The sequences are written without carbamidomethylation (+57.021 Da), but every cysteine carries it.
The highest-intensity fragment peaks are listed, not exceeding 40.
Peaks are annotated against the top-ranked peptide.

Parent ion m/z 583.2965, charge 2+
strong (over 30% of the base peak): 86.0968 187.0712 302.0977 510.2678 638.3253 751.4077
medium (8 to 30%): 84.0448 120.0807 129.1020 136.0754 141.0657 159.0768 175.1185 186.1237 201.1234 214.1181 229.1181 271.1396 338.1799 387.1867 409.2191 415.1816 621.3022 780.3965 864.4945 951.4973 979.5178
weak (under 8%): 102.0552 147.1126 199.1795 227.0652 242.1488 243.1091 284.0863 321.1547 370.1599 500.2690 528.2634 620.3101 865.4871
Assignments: imm(E-H2O) 84.0448; imm(L/I) 86.0968; imm(E) 102.0552; imm(Y) 136.0754; a2 159.0768; y1 175.1185; b2 187.0712; int. DL-CO 201.1234; int. DL 229.1181; int. LQ 242.1488; b3-H2O 284.0863; b3 302.0977; y2-NH3 321.1547; y2 338.1799; a4 387.1867; y3 409.2191; b4 415.1816; a5 500.2690; y4 510.2678; b5 528.2634; y5-H2O 620.3101; y5-NH3 621.3022; y5 638.3253; y6 751.4077; y7 864.4945; y8 979.5178
Candidate: GEDLLQTAYR
Match confidence: 99%
Elemental formula: C50H80N14O18
Intensity explained: 84%
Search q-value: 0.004
Neutral mass: 1164.578 Da
Termini: one end was not made by the enzyme
Order taken from the database: G1-E2

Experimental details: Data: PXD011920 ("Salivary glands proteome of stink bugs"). The sample: material: salivary glands (mature females); extract: soluble protein, trypsin digest. For digestion, trypsin was used. Which instrument? Q Exactive Plus.